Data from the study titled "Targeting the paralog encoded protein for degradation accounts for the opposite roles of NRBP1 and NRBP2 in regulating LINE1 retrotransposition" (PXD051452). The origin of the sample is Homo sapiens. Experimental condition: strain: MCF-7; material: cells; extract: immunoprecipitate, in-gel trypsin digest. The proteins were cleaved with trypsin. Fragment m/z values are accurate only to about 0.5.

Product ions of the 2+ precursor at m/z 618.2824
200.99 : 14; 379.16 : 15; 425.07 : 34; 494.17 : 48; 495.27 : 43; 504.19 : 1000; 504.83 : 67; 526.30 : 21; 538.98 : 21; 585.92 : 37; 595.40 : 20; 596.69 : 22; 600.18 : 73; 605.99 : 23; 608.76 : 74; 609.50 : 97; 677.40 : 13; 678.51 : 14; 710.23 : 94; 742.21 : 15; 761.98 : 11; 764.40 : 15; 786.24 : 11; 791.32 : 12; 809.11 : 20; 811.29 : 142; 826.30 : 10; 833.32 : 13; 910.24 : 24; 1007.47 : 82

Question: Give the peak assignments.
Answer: 379.16 [y3], 494.17 [y4], 710.23 [y6], 811.29 [y7], 910.24 [y8], 1007.47 [y9], 504.19 [y9^2+], 425.07 [b4], 526.30 [b5], 609.50 [precursor-H2O^2+]

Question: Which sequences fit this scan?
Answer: DLPVTSEDM[Oxidation]GR - 0.99

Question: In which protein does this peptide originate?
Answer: Ataxin-1-like (ATXN1L, P0C7T5), residues 18 to 28.